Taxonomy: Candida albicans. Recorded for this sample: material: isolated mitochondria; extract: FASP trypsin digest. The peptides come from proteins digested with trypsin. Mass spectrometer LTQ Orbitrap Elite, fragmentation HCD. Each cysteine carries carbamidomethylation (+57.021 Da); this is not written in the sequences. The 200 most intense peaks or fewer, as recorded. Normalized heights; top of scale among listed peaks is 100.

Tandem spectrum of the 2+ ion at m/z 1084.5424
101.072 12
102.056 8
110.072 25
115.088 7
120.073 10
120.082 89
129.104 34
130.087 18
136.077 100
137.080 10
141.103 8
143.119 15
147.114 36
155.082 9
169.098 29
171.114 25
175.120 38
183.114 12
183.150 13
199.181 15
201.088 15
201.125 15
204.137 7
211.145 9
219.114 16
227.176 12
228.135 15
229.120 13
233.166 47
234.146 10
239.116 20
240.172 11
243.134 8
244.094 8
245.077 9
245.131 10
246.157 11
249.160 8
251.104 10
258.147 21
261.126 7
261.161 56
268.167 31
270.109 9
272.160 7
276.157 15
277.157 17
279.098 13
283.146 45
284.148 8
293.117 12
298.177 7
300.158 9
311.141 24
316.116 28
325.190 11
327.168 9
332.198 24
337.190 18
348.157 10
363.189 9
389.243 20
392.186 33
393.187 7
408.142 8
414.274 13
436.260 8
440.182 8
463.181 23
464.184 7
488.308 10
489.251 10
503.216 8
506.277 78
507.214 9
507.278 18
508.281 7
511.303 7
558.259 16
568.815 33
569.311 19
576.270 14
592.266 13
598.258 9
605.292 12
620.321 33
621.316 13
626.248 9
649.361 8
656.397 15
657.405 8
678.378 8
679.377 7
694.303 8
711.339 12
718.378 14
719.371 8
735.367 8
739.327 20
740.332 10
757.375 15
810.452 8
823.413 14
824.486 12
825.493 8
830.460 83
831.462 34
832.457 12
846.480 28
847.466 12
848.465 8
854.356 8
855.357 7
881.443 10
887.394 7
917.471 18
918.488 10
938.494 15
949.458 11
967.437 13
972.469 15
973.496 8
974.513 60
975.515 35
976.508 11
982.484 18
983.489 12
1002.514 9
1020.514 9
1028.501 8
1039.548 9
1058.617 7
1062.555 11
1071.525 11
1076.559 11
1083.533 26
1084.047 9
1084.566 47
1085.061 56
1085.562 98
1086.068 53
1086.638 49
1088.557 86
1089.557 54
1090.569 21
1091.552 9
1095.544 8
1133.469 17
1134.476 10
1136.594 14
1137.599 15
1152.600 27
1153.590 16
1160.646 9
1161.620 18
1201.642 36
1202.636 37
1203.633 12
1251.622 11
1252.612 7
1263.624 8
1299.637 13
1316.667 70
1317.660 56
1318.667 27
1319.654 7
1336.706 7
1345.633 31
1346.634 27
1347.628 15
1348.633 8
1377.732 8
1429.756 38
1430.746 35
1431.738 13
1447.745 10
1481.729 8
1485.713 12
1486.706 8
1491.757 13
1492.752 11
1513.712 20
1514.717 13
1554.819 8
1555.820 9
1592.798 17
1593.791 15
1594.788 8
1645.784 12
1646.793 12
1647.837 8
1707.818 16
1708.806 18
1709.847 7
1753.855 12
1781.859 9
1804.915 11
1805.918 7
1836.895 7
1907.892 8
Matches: {"IFAEDYLDINGSPINPYAR": "99%"}
Mods: none | Formula: C99H146N24O31 | Matched intensity: 45% | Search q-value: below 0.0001 | Protein match: V-type proton ATPase subunit B (VMA2, Q59PT0) | Organism: Candida albicans | Precursor neutral mass: 2167.070 Da | Residues whose order the peaks leave open: I1-F2, G11-S12, P13-I14, P16-Y17
Matched peaks: Y immonium 136.077 | F immonium 120.082 | y10 1088.557 | y7 830.460 | y4 506.277 | y12 1316.667 | y9 974.513 | y12 M+1 1317.660 | b2 261.161 | y10 M+1 1089.557 | a2 233.166 | y1 175.120 | y13 1429.756 | y11 M+1 1202.636 | y11 1201.642 | y9 M+1 975.515 | y7 M+1 831.462 | internal-DYL 392.186 | y5 620.321 | internal-AED 316.116 | y12 M+2 1318.667 | b3 332.198 | y10 M+2 1090.569 | b6 739.327 | y4 M+1 507.278 | y14 1592.798 | internal-YL 277.157 | internal-FA 219.114 | y15 1707.818 | b5-H2O 558.259 | internal-LD-CO 201.125 | y14 M+1 1593.791 | internal-AE 201.088 | internal-IN 228.135 | b5 576.270 | internal-DY 279.098 | internal-PI-CO 183.150 | internal-LD 229.120 | y12-NH3 1299.637 | b8 967.437 | y11 M+2 1203.633 | b15-NH3 M+1 1646.793 | a6 711.339 | b15-NH3 1645.784 | internal-PIN 325.190 | y10-NH3 1071.525 | y2 246.157 | y4-NH3 489.251 | b6 M+1 740.332 | internal-FAE 348.157 | internal-DY-CO 251.104 | Y immonium M+1 137.080 | internal-ED 245.077 | internal-PI 211.145 | internal-DYLD 507.214 | internal-YL-CO 249.160 | y14 M+2 1594.788 | E immonium 102.056 | internal-EDY 408.142 | internal-DYL M+1 393.187 | y16 1836.895 | y4 M+2 508.281 | internal-PY 261.126 | internal-SPI 298.177